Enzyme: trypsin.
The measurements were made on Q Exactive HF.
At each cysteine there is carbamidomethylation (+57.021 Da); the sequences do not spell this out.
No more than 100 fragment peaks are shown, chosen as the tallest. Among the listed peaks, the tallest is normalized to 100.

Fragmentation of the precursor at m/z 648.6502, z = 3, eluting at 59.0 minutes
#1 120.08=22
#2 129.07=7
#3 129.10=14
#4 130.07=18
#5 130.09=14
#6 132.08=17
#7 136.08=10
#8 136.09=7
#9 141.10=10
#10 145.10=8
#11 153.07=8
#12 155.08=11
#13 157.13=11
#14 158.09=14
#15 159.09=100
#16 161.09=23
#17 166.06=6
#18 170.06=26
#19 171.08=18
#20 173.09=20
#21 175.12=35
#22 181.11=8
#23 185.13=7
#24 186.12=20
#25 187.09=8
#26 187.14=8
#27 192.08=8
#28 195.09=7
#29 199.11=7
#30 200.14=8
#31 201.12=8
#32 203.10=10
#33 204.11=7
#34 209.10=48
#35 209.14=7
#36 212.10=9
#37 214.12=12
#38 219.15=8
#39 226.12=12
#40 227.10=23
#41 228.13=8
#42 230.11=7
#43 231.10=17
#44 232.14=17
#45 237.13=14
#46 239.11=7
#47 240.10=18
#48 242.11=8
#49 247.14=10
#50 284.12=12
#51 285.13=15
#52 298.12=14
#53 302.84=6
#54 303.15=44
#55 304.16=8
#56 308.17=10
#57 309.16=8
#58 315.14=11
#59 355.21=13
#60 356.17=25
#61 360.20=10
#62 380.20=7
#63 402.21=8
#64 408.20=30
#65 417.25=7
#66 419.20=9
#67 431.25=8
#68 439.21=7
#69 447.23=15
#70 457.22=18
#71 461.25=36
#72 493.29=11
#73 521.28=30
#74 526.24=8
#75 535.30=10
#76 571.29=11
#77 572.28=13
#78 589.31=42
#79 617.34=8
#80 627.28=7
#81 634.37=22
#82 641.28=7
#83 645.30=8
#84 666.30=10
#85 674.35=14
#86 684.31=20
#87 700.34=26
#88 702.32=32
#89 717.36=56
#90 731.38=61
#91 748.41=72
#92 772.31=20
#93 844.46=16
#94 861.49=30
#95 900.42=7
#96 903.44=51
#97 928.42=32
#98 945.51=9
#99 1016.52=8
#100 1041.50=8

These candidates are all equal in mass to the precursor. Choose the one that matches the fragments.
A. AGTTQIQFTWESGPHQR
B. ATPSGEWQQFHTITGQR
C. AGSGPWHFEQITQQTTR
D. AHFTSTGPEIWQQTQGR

Choose D, AHFTSTGPEIWQQTQGR. Matched b and y fragment ions: 3 for A, 4 for B, 2 for C and 15 for D.

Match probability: 99%
Ions assigned:
| m/z | ion |
|---|---|
| 159.09 | W immonium |
| 717.36 | y6 |
| 903.44 | y7 |
| 209.10 | b2 |
| 589.31 | y5 |
| 461.25 | y4 |
| 175.12 | y1 |
| 928.42 | b9 |
| 702.32 | b7 |
| 700.34 | y6-NH3 |
| 356.17 | b3 |
| 120.08 | F immonium |
| 684.31 | b7-H2O |
| 457.22 | b4 |
| 232.14 | y2 |
| 158.09 | y1-NH3 |
| 572.28 | y5-NH3 |
| 284.12 | internal GPE |
| 571.29 | y5-H2O |
| 360.20 | y3 |
| 526.24 | b5-H2O |
| 1016.52 | y8 |
| 645.30 | b6 |
| 181.11 | a2 |
| 1041.50 | b10 |
| 627.28 | b6-H2O |
| 900.42 | a9 |
| 439.21 | b4-H2O |